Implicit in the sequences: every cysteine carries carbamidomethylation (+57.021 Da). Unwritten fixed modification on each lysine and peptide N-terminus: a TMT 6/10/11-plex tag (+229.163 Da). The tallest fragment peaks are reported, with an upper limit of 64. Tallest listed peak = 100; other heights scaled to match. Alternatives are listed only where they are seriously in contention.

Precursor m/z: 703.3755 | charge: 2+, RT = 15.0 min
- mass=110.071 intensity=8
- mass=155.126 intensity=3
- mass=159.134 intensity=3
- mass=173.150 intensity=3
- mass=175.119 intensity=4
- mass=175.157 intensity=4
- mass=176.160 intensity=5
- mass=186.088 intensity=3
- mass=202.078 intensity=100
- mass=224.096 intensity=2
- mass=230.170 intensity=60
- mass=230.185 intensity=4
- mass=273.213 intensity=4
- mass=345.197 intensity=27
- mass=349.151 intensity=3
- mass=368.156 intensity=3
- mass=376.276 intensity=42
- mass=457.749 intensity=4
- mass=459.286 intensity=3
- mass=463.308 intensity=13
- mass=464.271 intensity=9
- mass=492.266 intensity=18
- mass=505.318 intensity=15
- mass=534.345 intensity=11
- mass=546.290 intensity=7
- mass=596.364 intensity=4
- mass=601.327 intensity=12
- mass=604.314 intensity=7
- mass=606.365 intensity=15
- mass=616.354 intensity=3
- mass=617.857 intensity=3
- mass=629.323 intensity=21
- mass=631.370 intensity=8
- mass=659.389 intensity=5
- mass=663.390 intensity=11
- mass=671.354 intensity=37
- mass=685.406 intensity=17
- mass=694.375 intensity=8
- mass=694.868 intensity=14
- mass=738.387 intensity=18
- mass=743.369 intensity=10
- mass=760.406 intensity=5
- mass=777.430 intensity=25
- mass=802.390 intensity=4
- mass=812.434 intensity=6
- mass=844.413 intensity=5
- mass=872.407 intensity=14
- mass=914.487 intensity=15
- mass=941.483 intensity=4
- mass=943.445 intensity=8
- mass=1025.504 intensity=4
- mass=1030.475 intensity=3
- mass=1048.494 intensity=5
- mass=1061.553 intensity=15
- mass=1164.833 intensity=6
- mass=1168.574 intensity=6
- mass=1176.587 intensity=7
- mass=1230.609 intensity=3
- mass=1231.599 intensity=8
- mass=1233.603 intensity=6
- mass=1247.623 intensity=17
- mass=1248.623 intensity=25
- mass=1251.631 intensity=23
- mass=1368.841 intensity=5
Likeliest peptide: DFHNEASK, probability 0.99
Mods: only the fixed ones
Monoisotopic mass: 1404.7403 Da
Cleavages seen: 7 of 7
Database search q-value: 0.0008
Measured neutral mass: 1404.736 Da
Explained peaks:
imm H 110.071
tag ion 230.170
b_1 345.197
y_1 376.276
y_6^2+ 457.749
y_2 463.308
a_2 464.271
b_2 492.266
y_3 534.345
a_3 601.327
b_3 629.323
y_4 663.390
parent-H2O^2+ 694.375
parent-NH3^2+ 694.868
b_4 743.369
y_5-NH3 760.406
y_5 777.430
a_5 844.413
b_5 872.407
y_6 914.487
b_6 943.445
b_7 1030.475
y_7 1061.553

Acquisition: The sample material stems from Chryseobacterium sp. P567. Conditions of this sample: strain: WX1; material: cells; time: 24 h; medium: doxycycline degradation medium. The protease used was trypsin. MS/MS on Orbitrap Exploris 480, fragmentation by HCD.